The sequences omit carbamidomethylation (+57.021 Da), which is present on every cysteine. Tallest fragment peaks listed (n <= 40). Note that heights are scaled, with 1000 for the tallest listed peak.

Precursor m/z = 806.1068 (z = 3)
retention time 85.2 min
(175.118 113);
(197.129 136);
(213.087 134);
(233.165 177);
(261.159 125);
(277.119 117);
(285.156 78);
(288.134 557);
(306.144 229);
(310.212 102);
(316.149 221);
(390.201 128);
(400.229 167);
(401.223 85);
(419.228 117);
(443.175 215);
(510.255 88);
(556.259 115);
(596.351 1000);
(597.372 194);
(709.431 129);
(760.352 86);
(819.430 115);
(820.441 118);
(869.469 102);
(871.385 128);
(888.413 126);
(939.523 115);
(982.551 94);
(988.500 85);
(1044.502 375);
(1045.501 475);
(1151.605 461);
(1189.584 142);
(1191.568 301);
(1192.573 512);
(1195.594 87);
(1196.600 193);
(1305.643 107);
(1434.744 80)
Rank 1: unknown

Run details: Protease for the digest: trypsin. Instrument and fragmentation method: Q Exactive HF-X, HCD.